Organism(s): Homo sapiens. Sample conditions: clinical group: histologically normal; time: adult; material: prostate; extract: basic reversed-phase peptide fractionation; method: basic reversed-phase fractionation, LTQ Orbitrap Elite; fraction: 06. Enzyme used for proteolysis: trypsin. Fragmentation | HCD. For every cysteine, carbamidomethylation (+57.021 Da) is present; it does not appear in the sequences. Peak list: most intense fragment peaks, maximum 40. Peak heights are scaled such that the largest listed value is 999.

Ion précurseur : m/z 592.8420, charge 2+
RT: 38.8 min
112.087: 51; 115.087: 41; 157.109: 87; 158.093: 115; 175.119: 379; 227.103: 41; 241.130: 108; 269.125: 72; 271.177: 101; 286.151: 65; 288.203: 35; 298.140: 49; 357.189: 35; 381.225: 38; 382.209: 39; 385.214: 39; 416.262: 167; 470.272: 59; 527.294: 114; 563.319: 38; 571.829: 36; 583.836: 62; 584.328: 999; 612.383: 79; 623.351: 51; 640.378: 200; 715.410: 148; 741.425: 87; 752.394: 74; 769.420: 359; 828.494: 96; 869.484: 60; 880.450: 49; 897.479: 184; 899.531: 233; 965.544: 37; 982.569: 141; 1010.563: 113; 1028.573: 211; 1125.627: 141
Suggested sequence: REALGLEQLR
Est. probability: 99%
Next best: none close
Mods: none
Theoretical neutral mass: 1183.6673 Da
Precursor mass error: +1.8 ppm
Share of listed intensity explained: 89%
Bond coverage: 9 of 9
Source protein: Synemin (SYNM, O15061)
Protein positions: 239-248
Organism: Homo sapiens
Observed mass: 1183.669 Da
Assigned peaks: 112.087 imm R-17; 157.109 y1-18; 158.093 y1-17; 175.119 y1; 269.125 b2-17; 271.177 y2-17; 286.151 b2; 288.203 y2; 357.189 b3; 385.214 b7^2+; 416.262 y3; 470.272 b4; 527.294 b5; 583.836 p-18^2+; 584.328 p-17^2+; 612.383 a6; 623.351 b6-17; 640.378 b6; 715.410 y6; 741.425 a7; 752.394 b7-17; 769.420 b7; 828.494 y7; 869.484 a8; 880.450 b8-17; 897.479 b8; 899.531 y8; 982.569 a9; 1010.563 b9; 1028.573 y9